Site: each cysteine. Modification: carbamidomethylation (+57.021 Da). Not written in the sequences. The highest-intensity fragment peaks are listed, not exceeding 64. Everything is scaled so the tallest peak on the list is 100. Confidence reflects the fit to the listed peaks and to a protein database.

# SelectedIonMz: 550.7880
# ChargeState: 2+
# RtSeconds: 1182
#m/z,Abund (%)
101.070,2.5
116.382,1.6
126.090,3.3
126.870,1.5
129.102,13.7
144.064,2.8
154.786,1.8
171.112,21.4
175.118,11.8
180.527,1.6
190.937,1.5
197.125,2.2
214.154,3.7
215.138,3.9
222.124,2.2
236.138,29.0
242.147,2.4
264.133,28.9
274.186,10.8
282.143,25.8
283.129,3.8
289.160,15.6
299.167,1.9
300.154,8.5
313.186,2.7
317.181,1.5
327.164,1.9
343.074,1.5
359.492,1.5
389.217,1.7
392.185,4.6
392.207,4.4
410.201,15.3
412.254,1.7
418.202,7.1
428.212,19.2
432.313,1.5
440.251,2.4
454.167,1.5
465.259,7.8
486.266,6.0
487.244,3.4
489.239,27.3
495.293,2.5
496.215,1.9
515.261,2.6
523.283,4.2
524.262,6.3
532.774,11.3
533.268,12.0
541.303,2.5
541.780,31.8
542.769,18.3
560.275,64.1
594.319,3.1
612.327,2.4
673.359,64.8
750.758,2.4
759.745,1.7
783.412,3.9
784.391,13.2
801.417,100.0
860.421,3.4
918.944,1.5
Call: [Acetyl]-EKQLAAENR (confidence 99%)
Monoisotopic mass: 1099.5622 Da; Precursor error: -0.7 ppm; Explained intensity: 67%; Taxon: Homo sapiens
Assignments: 175.118 y1, 289.160 y2, 418.202 y3, 489.239 y4, 560.275 y5, 673.359 y6, 801.417 y7, 465.259 y8++, 300.154 b2, 428.212 b3, 612.327 b5, 783.412 y7-H2O, 784.391 y7-NH3, 392.207 y7-H2O++, 282.143 b2-H2O, 283.129 b2-NH3, 410.201 b3-H2O, 523.283 b4-H2O, 594.319 b5-H2O, 144.064 a1, 541.780 p-H2O++, 214.154 internal QL-CO, 242.147 internal QL, 313.186 internal QLA, 101.070 imm Q

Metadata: Material from Homo sapiens was analysed. The protein sample was treated with trypsin for digestion. The method of fragmentation was HCD.